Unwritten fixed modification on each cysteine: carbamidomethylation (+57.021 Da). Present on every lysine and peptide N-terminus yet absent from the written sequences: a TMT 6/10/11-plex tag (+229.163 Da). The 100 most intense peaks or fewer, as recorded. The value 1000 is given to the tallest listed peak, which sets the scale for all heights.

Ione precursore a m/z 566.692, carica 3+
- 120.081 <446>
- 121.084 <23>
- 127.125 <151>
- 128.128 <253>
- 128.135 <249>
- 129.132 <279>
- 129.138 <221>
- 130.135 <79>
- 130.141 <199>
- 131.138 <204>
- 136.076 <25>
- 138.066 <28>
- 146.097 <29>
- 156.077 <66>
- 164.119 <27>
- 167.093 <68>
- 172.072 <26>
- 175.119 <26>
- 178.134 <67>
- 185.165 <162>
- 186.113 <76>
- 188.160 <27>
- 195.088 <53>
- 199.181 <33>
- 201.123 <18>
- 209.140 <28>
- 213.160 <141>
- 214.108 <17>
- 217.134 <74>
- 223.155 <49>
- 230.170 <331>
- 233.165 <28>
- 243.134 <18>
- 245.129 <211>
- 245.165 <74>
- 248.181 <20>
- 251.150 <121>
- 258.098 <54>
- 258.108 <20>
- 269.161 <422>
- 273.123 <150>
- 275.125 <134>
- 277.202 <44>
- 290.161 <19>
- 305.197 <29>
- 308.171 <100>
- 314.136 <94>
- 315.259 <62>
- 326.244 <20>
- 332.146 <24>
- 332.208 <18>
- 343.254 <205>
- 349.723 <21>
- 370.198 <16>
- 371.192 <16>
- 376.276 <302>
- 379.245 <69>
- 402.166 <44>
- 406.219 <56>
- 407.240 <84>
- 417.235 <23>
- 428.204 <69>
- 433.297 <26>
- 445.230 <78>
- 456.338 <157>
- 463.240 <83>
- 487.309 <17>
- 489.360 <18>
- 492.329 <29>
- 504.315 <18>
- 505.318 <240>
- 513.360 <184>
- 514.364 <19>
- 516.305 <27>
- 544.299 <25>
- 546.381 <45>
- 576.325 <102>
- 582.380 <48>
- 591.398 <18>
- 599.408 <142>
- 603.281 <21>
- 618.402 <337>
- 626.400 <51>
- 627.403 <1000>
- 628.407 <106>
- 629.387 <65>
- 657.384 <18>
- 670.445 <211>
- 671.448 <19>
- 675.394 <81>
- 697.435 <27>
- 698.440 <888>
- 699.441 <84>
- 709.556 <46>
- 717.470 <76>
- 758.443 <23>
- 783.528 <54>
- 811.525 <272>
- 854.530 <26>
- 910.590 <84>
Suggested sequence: LLGNAIVIVLGHHL
Probability: 0.99
Calculated mass: 1697.0555 Da | Bond coverage: 12 of 13 | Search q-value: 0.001 | Neutral mass: 1697.054 Da | Order not shown by the fragments: H13-L14
Peak annotations: 127.13 (reporter ion) | 128.13 (reporter ion) | 128.14 (reporter ion) | 129.13 (reporter ion) | 129.14 (reporter ion) | 130.14 (reporter ion) | 130.14 (reporter ion) | 131.14 (reporter ion) | 230.17 (whole tag) | 251.15 (y2-18) | 269.16 (y2) | 308.17 (internal-LGH) | 315.26 (a1) | 326.24 (internal-IVI) | 332.15 (internal-GHH) | 343.25 (b1) | 406.22 (y3) | 407.24 (internal-VLGH) | 445.23 (y4-18) | 456.34 (b2) | 463.24 (y4) | 513.36 (b3) | 514.36 (b3 M+1) | 576.33 (y5) | 599.41 (a4) | 627.40 (b4) | 628.41 (b4 M+1) | 670.45 (a5) | 671.45 (a5 M+1) | 675.39 (y6) | 698.44 (b5) | 699.44 (b5 M+1) | 783.53 (a6) | 811.53 (b6) | 910.59 (b7)

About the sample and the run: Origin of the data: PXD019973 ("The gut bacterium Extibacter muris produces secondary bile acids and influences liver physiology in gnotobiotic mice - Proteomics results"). Species: Mus musculus. Conditions of this sample: material: liver. The proteins underwent trypsin digestion. The measurements were made on Q Exactive HF.